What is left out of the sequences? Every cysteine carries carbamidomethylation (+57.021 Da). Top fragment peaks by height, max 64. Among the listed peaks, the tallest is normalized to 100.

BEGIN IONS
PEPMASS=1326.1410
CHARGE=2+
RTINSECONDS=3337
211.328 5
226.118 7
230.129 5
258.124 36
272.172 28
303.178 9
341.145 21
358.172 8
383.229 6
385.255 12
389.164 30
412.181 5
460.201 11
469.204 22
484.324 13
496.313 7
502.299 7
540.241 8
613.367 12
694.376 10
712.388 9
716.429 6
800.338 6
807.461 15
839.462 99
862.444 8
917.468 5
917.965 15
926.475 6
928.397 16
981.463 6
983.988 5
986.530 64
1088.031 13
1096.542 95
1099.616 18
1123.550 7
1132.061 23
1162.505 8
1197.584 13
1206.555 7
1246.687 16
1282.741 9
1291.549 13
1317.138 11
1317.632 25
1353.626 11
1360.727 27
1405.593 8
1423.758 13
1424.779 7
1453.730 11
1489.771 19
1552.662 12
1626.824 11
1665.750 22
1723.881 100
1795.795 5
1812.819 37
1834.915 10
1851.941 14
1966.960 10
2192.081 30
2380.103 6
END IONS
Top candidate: AWMAPQDQPHENFIFPEEVLPR
Probability correct: 0.99
Formula: C122H175N31O34S | Calculated monoisotopic mass: 2650.2638 Da | Mass error: +1.4 ppm | Matched intensity: 86% | Residues the ladder does not order: A1-W2, P5-Q6, P16-E17, P21-R22
Assigned peaks: y(2) = 272.17 | y(3) = 385.26 | y(4) = 484.32 | y(5) = 613.37 | y(7) = 839.46 | y(8) = 986.53 | y(9) = 1099.62 | y(10) = 1246.69 | y(11) = 1360.73 | y(12) = 1489.77 | y(13) = 1626.82 | y(14) = 1723.88 | y(14)++ = 862.44 | y(15) = 1851.94 | y(15)++ = 926.48 | y(16) = 1966.96 | y(16)++ = 983.99 | y(18) = 2192.08 | y(18)++ = 1096.54 | y(19)++ = 1132.06 | y(20)++ = 1197.58 | b(2) = 258.12 | b(3) = 389.16 | b(4) = 460.20 | b(7) = 800.34 | b(8) = 928.40 | b(10) = 1162.51 | b(11) = 1291.55 | b(12) = 1405.59 | b(13) = 1552.66 | b(14) = 1665.75 | b(15) = 1812.82 | b(20) = 2380.10 | y(15)-NH3 = 1834.92 | y(15)-H2O++ = 917.47 | y(15)-NH3++ = 917.97 | y(18)-NH3++ = 1088.03 | y(19)-NH3++ = 1123.55 | b(15)-NH3 = 1795.80 | a(2) = 230.13 | prec-H2O++ = 1317.14 | prec-NH3++ = 1317.63 | int PQ = 226.12 | int PQD = 341.15 | int APQD = 412.18 | int PQDQ = 469.20

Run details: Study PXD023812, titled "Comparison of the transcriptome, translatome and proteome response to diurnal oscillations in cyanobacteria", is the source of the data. Sampled organism(s): Synechocystis sp. PCC 6803 substr. GT-I. Recorded for this sample: strain: PCC 6803 substrain GT-I; material: cells; medium: BG-11; setting: turbidostat photobioreactor, artificial day-night light regime, 7% CO2. Protease: trypsin. Instrument = Q Exactive HF; fragmentation = HCD.